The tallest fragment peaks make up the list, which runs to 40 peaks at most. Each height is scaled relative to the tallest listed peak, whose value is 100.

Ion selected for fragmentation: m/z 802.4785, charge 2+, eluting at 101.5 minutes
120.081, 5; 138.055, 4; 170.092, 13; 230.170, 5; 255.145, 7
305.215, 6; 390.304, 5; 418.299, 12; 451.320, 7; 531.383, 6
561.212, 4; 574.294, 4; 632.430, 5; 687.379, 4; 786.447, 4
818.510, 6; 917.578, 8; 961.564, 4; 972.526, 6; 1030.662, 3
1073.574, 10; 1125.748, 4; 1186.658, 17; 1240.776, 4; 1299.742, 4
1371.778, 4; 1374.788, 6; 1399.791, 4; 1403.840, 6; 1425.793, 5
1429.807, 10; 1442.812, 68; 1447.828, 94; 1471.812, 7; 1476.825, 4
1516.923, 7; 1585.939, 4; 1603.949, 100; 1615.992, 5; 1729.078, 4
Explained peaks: 255.145 y2-NH3, 305.215 intact tag, 390.304 a1, 418.299 b1, 531.383 b2, 574.294 y6, 632.430 b3, 687.379 y7, 786.447 y8, 818.510 b4, 917.578 b5, 972.526 y9, 1030.662 b6, 1073.574 y10, 1186.658 y11, 1603.949 precursor
Leading candidate: (tmtpro)-LLTWVIGTGSPR, 99%
Modified residues: a TMTpro tag on the N-terminus
Molecular formula: C68[13C]7H123N17[15N]2O19
Calculated mass: 1602.9418 Da
Intensity explained: 42%
Backbone bonds with an ion: 6 of 11
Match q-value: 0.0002
Order not shown by the fragments: G7-R12

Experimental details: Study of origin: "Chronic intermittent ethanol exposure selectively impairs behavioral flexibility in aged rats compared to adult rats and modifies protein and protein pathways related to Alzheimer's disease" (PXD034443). Organism of origin: Rattus norvegicus. Sample conditions: material: hippocampus; time: young adult (8 weeks old at start); tmt mix: ethanol gavage and water gavage rats; fraction: 9. Protease for the digest: trypsin. Instrument used: Q Exactive HF.